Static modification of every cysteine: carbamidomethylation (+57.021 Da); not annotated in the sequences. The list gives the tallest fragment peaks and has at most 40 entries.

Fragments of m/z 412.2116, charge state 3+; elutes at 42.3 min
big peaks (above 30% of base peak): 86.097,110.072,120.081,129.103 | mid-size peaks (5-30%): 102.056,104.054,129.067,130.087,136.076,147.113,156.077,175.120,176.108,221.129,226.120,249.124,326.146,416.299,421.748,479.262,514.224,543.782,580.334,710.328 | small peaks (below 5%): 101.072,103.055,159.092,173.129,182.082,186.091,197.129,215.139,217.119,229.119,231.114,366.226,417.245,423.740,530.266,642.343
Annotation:
| m/z | ion |
|---|---|
| 147.113 | y_1 +K |
| 416.299 | y_3 +IR |
| 366.226 | y_6(2+) +SDI |
| 423.740 | y_7(2+) +D |
| 129.103 | y_1-18 |
| 130.087 | y_1-17 |
| 102.056 | a_1 |
| 86.097 | imm(L/I) |
| 101.072 | imm(Q) |
| 104.054 | imm(M) |
Top candidate: EQMDSDIIRK
Confidence: 90%
Precursor mass error: +8.6 ppm
Share of listed intensity explained: 37%
Bonds covered: 4 of 9
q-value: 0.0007
Organism: Nematostella vectensis
Neutral mass: 1233.613 Da
Order taken from the database: E1-M3, S5-I7, I8-R9

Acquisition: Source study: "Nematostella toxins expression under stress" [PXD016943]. This sample is of Nematostella vectensis origin. Three female polyps per tube frozen in liquid nitrogen, lysed in 8 M urea/400 mM ammonium bicarbonate, centrifuged, BCA assay; 10 µg protein analysed by LC-MS/MS on Q Exactive Plus, label-free quantification, technical triplicates. Experimental condition: material: whole polyps (3 females pooled); strain: North Carolina population; treatment: control (20 °C, normal conditions). Digested with trypsin. For these spectra the fragmentation method was HCD.